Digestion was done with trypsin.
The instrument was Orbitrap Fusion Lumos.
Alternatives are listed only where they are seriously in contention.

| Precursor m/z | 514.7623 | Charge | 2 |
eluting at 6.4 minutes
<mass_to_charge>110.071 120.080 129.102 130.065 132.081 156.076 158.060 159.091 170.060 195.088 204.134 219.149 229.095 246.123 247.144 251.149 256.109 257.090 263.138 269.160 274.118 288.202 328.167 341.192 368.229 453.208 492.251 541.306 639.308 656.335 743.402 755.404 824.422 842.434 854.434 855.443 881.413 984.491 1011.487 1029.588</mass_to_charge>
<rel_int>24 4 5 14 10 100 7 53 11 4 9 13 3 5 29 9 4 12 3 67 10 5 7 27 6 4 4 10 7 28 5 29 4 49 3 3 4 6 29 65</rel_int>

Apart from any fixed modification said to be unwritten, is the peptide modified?
The answer is no.

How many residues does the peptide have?
A total of 9 residues.

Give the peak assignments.
y2 204.134; y3 341.192; y5 541.306; y6 656.335; y7 755.404; y8 842.434; b2 274.118; y1-H2O 129.102; y6-NH3 639.308; y8-H2O 824.422; b2-H2O 256.109; a2 246.123; int(DSIH) 453.208; imm H 110.071; imm W 159.091

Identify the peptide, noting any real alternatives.
WSVDSIHGK
Confidence: secure

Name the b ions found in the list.
b2.

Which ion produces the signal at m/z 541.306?
mz=541.306; ion=y5; description=the last 5 residues (SIHGK), charge 1+

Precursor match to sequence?
Compared with the calculated m/z (514.7616), the error amounts to +1.3 ppm.

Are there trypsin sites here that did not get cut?
No missed sites.